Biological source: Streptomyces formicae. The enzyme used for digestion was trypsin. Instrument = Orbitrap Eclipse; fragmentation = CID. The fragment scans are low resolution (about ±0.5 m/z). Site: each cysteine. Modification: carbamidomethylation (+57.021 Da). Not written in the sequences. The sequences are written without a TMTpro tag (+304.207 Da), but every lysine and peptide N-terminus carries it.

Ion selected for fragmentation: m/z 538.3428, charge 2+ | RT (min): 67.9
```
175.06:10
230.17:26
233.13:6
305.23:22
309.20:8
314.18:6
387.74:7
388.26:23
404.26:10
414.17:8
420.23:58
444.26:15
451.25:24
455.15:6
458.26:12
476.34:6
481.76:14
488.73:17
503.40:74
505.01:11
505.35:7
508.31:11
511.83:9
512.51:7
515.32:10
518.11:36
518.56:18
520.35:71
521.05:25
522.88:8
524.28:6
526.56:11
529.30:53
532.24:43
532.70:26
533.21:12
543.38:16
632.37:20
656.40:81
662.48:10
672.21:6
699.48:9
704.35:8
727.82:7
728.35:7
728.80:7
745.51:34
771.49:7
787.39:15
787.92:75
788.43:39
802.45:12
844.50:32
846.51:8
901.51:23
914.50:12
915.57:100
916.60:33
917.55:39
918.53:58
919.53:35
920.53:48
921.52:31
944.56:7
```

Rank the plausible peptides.
DLVLVGR
Reliability: high, 99%
Close rivals: none

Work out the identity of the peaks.
175.06 = y1, 444.26 = y4, 543.38 = y5, 656.40 = y6, 420.23 = b1, 632.37 = b3, 745.51 = b4, 844.50 = b5, 901.51 = b6, 314.18 = y3-NH3, 515.32 = b2-H2O, 505.35 = a2, 529.30 = precursor-H2O^2+

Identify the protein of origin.
Malonyl CoA-acyl carrier protein transacylase (KY5_7334, A0A291QLB3), residues 3659 to 3665.

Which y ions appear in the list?
y1, y4, y5 and y6.

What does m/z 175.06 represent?
The ion observed at m/z 175.06 is y1. It represents the last residue (R), charge 1+.